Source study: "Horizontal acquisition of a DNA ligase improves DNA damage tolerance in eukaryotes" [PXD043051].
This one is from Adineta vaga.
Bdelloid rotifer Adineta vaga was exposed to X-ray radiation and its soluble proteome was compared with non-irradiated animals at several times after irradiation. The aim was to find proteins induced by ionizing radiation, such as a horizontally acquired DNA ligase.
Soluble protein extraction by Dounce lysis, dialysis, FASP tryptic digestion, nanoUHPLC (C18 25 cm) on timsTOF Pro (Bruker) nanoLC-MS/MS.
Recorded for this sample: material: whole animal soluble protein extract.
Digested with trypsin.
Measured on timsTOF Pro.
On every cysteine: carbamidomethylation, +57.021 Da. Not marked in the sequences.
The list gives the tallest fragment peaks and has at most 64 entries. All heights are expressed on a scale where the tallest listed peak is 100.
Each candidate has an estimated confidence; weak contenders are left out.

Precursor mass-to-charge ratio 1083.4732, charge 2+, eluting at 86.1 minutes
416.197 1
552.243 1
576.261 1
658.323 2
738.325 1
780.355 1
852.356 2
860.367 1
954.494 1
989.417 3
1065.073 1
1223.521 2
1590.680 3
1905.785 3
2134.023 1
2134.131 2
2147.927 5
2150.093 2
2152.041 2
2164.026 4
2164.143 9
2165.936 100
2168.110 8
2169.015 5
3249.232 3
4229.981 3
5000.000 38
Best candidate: FLADEGFYSFHNWFDDR (90%)
Molecular formula: C103H128N24O29
Calculated mass: 2164.9279 Da
Error: +1.8 ppm
Matched intensity: 57%
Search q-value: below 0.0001
Measured neutral mass: 2164.932 Da
Peak labels: 2165.936: p, 1905.785: y15, 1590.680: y12, 989.417: y7, 852.356: y6, 1223.521: y9, 552.243: y4, 860.367: y13²⁺, 576.261: b5, 738.325: y5, 780.355: b7